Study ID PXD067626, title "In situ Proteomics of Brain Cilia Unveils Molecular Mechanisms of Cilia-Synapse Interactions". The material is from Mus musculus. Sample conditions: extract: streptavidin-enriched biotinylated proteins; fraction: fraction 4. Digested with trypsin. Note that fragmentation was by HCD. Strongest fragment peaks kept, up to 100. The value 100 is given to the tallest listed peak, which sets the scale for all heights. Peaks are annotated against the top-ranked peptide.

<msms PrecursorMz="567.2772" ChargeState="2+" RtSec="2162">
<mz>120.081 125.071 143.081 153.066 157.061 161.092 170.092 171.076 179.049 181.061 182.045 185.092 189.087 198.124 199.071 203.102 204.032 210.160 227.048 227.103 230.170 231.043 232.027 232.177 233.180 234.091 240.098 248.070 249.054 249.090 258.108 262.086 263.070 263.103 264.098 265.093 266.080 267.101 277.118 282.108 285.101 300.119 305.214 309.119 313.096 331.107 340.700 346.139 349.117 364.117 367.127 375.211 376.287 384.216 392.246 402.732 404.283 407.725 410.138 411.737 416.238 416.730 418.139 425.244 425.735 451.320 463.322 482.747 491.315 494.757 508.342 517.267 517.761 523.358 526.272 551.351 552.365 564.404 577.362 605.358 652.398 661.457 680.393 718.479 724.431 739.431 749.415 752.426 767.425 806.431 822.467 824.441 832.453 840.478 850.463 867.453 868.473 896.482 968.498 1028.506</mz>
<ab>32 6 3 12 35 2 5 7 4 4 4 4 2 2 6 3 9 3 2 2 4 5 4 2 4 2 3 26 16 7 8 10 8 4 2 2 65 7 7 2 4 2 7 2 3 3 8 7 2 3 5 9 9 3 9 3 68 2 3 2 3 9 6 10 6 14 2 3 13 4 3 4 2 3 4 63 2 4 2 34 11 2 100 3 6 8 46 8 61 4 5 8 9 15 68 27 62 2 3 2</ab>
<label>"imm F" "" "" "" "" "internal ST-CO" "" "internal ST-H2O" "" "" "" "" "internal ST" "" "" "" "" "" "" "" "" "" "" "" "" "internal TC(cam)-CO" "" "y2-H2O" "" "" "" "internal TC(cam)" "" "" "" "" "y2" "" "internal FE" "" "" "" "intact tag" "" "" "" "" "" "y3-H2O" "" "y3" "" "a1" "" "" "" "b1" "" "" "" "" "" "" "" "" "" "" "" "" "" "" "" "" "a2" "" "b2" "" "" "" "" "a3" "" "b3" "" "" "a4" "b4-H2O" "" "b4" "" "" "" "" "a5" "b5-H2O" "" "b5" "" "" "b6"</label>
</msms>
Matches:
- (tmtpro)-VFESTC(cam)S [confident, 99%]
Mods: a TMTpro tag on the N-terminus and carbamidomethylation on C6 | Chemical formula: C42[13C]7H77N9[15N]2O17S | Monoisotopic mass: 1132.5395 Da | Protein match: Leucine-rich PPR motif-containing protein, mitochondrial (Lrpprc, Q6PB66) | Taxon: Mus musculus | Precursor neutral mass: 1132.540 Da